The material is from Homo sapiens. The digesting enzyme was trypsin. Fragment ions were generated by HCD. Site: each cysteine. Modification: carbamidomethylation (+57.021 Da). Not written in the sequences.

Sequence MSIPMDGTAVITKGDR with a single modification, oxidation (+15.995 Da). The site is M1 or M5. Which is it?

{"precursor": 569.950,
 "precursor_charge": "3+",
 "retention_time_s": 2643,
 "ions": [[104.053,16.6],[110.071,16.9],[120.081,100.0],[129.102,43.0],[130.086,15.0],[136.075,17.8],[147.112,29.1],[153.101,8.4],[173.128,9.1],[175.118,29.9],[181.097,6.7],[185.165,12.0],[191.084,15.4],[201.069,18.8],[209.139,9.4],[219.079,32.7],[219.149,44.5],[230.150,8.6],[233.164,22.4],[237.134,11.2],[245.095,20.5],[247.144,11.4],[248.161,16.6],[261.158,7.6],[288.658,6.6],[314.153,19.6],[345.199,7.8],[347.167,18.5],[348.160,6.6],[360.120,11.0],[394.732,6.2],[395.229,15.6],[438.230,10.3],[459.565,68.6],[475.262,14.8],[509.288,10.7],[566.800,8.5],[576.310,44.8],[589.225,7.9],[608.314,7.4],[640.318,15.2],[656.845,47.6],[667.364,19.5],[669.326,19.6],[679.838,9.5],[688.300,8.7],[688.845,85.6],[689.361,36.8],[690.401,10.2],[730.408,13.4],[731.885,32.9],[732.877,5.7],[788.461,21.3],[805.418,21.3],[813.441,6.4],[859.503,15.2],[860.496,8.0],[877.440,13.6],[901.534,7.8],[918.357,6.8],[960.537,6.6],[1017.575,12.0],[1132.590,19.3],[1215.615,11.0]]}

The site is M5, that is, MSIPM(+15.99)DGTAVITKGDR. Modification at M5 explains b(2)+ at 219.079, y(12)++ at 640.318 and y(13)++ at 688.845; modification at M1 does not.

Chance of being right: 0.99
Peak annotations: 175.118 [y(1)+]; 347.167 [y(3)+]; 475.262 [y(4)+]; 576.310 [y(5)+]; 288.658 [y(5)++]; 345.199 [y(6)++]; 788.461 [y(7)+]; 394.732 [y(7)++]; 859.503 [y(8)+]; 960.537 [y(9)+]; 1017.575 [y(10)+]; 509.288 [y(10)++]; 1132.590 [y(11)+]; 566.800 [y(11)++]; 640.318 [y(12)++]; 688.845 [y(13)++]; 459.565 [y(13)+++]; 219.079 [b(2)+]; 656.845 [y(13)-CH4SO++]; 679.838 [y(13)-H2O++]; 201.069 [b(2)-H2O+]; 314.153 [b(3)-H2O+]; 191.084 [a(2)+]; 360.120 [int PM(+15.99)D]; 589.225 [int PM(+15.99)DGTA]; 104.053 [M immonium]